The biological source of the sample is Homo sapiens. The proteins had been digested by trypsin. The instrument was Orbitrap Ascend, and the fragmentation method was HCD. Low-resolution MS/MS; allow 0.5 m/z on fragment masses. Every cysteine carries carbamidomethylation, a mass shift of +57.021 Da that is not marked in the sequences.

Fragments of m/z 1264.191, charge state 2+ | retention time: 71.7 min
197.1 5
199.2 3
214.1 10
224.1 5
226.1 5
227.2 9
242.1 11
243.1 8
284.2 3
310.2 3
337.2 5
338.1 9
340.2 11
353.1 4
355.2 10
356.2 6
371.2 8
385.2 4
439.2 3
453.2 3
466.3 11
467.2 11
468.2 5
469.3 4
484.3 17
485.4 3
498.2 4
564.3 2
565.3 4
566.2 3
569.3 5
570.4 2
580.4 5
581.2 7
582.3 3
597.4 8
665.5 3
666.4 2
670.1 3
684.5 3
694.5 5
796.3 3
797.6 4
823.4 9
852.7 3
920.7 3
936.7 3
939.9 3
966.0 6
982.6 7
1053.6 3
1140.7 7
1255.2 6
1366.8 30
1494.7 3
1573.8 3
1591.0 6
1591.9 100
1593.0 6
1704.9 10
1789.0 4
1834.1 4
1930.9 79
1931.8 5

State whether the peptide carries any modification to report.
Yes, a heavy SILAC label on R22.

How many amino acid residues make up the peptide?
The peptide is 22 residues long.

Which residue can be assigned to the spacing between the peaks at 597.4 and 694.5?
A difference of 97.1 is observed; it matches proline (P), residue mass 97.1.

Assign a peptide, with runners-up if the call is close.
QLIELPELPQPESAGQLWLTVR[Label:13C(6)15N(4)]
Est. probability: 0.99

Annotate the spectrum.
ion	m/z
y(14)+	1591.9
y(17)+	1930.9
y(12)+	1366.8
b(4)+	484.3
b(4)-H2O+	466.3
b(2)+	242.1
y(15)+	1704.9
b(3)+	355.2
a(2)+	214.1
b(7)+	823.4
b(3)-NH3+	338.1
b(5)+	597.4
y(10)+	1140.7
y(8)+	982.6
p-H2O++	1255.2
y(14)+ isotope	1593.0
y(17)++	966.0
b(2)-H2O+	224.1
y(17)+ isotope	1931.8
a(5)+	569.3
b(3)-H2O+	337.2
b(6)+	694.5
b(5)-NH3+	580.4
y(6)+	797.6
y(16)+	1834.1
y(4)+	498.2
y(3)+	385.2
y(5)+	684.5
y(13)+	1494.7
y(2)+	284.2
y(9)+	1053.6
b(4)+ isotope	485.4
b(8)+	936.7
y(14)-H2O+	1573.8

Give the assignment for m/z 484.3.
The identity of the m/z 484.3 peak is b(4)+: the first 4 residues (QLIE), charge 1+.